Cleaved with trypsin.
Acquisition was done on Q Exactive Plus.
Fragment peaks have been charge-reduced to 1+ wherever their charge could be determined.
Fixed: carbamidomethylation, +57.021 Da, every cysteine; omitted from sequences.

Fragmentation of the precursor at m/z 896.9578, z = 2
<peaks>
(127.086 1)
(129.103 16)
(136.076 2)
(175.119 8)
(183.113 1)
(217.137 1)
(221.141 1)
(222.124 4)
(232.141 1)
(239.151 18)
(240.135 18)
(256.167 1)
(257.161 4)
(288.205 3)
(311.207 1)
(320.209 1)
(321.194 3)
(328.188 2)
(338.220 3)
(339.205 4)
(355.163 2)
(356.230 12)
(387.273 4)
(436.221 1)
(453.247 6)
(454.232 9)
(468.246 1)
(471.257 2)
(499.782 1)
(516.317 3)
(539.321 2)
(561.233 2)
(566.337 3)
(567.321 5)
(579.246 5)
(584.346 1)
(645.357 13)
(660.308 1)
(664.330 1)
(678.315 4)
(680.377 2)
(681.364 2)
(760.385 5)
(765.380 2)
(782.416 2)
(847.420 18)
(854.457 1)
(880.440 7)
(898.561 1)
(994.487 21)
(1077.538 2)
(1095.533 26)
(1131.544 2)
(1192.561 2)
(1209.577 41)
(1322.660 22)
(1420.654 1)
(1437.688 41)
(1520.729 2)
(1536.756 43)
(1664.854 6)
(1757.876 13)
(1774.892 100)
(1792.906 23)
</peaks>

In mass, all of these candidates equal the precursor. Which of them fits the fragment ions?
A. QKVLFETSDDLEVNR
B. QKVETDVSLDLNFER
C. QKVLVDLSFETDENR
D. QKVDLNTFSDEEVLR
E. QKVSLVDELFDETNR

The answer is D. Compare the matched b and y ions: 6 for A, 6 for B, 6 for C, 18 for D and 6 for E.

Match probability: 99%
Annotated peaks:
ion	m/z
y1	175.119
b2-H2O	239.151
b2-NH3	240.135
b2	257.161
y2	288.205
int VDL	328.188
b3-H2O	338.220
b3-NH3	339.205
b3	356.230
y3	387.273
b4-H2O	453.247
b4-NH3	454.232
b4	471.257
y4	516.317
b5-H2O	566.337
b5	584.346
y5	645.357
b6-H2O	680.377
b6-NH3	681.364
y6	760.385
y7	847.420
y8	994.487
y9	1095.533
b10-NH3	1131.544
y10-NH3	1192.561
y10	1209.577
y11	1322.660
y12-NH3	1420.654
y12	1437.688
y13	1536.756
y14	1664.854
prec	1792.906